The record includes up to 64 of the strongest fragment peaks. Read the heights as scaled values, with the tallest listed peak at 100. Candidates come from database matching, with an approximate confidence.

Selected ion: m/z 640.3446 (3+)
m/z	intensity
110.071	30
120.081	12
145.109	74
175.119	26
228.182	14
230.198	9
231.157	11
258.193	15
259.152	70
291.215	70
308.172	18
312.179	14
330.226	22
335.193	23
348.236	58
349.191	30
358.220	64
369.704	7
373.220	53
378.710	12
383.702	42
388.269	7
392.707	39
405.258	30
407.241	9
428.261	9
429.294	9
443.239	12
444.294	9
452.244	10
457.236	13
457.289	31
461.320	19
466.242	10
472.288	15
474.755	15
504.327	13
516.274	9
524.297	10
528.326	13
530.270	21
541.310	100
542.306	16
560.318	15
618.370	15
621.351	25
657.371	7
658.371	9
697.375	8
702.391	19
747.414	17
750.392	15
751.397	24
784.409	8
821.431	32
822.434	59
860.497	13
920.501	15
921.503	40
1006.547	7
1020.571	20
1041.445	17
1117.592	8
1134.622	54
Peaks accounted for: [(291.215, "y_1 +K[iTRAQ4plex]"), (405.258, "y_2 +N"), (504.327, "y_3 +V"), (618.370, "y_4 +N"), (747.414, "y_5 +E"), (860.497, "y_6 +L"), (258.193, "b_1 +[iTRAQ4plex]-I"), (560.318, "b_4 +QSS"), (697.375, "b_5 +H"), (349.191, "b_5^2"), (784.409, "b_6 +S"), (392.707, "b_6^2"), (466.242, "b_7^2 +F"), (530.270, "b_8^2 +Q"), (542.306, "b_4-H2O"), (383.702, "b_6-H2O^2"), (457.236, "b_7-H2O^2"), (230.198, "a_1"), (110.071, "H immonium"), (120.081, "F immonium"), (145.109, "intact tag")]
Candidate peptides:
#1 [iTRAQ4plex]-IQSSHSFQLENVNK[iTRAQ4plex] - 0.99
Modifications: an iTRAQ 4-plex tag on the N-terminus and an iTRAQ 4-plex tag on K14
Elemental formula: C78[13C]6H135N23[15N]2O26
Theoretical neutral mass: 1918.0152 Da
Explained intensity: 33%
Backbone bonds with an ion: 11 of 13
Protein match: Golgi membrane protein 1 (Golm1, Q91XA2)
Location: 84-97
Species: Mus musculus

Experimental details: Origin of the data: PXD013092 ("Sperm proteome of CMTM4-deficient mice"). Taxon: Mus musculus. Recorded for this sample: material: sperm; itraq mix: Cmtm4 knockout and wild type. The digestion used trypsin. Measurements were performed with Q Exactive as the instrument.